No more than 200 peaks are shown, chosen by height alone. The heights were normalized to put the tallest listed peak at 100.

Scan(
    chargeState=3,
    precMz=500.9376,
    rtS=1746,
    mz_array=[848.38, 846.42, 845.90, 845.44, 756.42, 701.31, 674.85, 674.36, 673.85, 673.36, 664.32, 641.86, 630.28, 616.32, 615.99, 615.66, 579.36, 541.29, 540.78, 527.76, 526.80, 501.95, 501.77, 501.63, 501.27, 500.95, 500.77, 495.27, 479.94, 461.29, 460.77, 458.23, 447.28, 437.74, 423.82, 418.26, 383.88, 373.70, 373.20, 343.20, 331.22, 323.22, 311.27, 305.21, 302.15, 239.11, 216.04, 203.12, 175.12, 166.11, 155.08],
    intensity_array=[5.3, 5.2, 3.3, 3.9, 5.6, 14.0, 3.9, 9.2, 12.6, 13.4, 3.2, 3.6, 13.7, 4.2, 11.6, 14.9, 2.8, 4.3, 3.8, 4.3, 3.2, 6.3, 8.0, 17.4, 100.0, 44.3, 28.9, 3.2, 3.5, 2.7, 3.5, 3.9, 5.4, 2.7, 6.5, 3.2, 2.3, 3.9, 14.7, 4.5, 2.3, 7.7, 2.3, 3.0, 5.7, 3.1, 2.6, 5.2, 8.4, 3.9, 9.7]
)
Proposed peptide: (tmtpro)-AAPPDVGEERR
Estimated probability: 90%
PTMs: a TMTpro tag on the N-terminus; Chemical formula: C57[13C]7H106N18[15N]2O21; Matched intensity: 11%; Bond coverage: 4 of 10; Observed mass: 1499.791 Da
Peak assignments: 373.20 = y6(2+); 175.12 = y1; 756.42 = b5; 447.28 = b2; 527.76 = y9(2+); 373.70 = y6(2+) isotope; 166.11 = y2(2+); 305.21 = cleaved tag; 331.22 = y2

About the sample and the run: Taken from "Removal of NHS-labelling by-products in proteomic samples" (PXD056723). The study covers Homo sapiens and Bos taurus. Recorded for this sample: strain: Expi293; material: cell line tryptic peptides; treatment: Tris quench. The enzyme used for digestion was trypsin. Instrument: Orbitrap Ascend; fragmentation: HCD.